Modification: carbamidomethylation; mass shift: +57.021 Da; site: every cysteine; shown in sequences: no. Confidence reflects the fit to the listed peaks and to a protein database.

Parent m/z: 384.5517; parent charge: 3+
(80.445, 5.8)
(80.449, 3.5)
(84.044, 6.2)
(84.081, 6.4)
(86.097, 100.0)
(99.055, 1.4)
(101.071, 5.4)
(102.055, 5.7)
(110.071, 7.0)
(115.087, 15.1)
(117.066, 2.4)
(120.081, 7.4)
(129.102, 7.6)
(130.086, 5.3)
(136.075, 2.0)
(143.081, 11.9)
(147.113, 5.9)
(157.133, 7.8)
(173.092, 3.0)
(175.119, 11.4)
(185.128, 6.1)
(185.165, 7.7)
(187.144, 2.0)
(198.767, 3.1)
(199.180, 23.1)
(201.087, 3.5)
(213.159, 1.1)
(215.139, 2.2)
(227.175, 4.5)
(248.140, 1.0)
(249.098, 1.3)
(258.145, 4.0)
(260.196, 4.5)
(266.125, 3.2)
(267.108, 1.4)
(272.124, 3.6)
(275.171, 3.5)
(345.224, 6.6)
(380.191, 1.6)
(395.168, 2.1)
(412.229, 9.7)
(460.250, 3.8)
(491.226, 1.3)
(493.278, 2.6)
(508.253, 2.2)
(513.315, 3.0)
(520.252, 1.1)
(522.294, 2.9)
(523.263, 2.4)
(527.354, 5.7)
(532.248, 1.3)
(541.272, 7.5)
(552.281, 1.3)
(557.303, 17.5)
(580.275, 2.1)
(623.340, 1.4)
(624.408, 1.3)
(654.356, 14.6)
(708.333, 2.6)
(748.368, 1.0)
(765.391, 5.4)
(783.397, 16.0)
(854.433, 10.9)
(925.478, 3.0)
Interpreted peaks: 147.113 is y_1 +K, 275.171 is y_2 +Q, 412.229 is y_3 +H, 541.272 is y_4 +E, 654.356 is y_5 +L, 783.397 is y_6 +E, 854.433 is y_7 +A, 925.478 is y_8 +A, 227.175 is b_2 +LL, 129.102 is y_1-H2O, 130.086 is y_1-NH3, 258.145 is y_2-NH3, 523.263 is y_4-H2O, 765.391 is y_6-H2O, 199.180 is a_2, 115.087 is internal AA-CO, 143.081 is internal AA, 157.133 is internal LA-CO, 173.092 is internal AE-CO, 185.128 is internal LA, 201.087 is internal AE, 249.098 is internal EH-H2O, 266.125 is internal HQ, 267.108 is internal EH, 272.124 is internal AAE, 380.191 is internal LEH, 395.168 is internal EHQ, 508.253 is internal LEHQ, 84.044 is imm E-H2O, 84.081 is imm K-NH3, 86.097 is imm L/I, 101.071 is imm Q, 102.055 is imm E, 110.071 is imm H
Peptide call: LLAAELEHQK
How sure: secure, 99%
Alternatives: none
PTMs: none
Molecular formula: C51H86N14O16
Error: -1.2 ppm
Share of listed intensity explained: 74%
Cleavages seen: 8 of 9
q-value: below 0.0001
Order not shown by the fragments: none

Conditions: Derived from Schistosoma mansoni. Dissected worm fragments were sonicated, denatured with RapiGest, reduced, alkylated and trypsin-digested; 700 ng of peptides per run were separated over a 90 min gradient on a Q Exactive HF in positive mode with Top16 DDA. The sample: material: esophageal fragment of adult worm; time: adult, 45 days after mouse infection. Peptides were produced with trypsin as the protease. Mass spectrometer used: Q Exactive HF.